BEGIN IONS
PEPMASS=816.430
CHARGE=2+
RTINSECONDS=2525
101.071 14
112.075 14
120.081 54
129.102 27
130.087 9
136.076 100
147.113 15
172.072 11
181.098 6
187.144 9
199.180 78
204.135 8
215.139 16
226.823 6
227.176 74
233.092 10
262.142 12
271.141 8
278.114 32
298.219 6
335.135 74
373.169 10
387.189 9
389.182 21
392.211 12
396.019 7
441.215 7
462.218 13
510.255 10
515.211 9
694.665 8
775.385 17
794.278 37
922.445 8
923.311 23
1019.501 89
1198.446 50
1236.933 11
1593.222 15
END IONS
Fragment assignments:
y1: 147.113
y2: 204.135
y4: 392.211
y9: 922.445
y10: 1019.501
y10(2+): 510.255
b2: 227.176
y1-18: 129.102
y1-17: 130.087
a2: 199.180
internal-ITGD: 387.189
internal-PSQSD: 515.211
Q immonium: 101.071
Candidate peptides:
#1 LIITGDPSQSDITSGK (highly likely)
Modifications: none
Molecular formula: C69H118N18O27
Theoretical neutral mass: 1630.8414 Da
Bond coverage: 6 of 15
Observed mass: 1630.845 Da

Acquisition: Digestion: trypsin. The mass spectrometer was Q Exactive.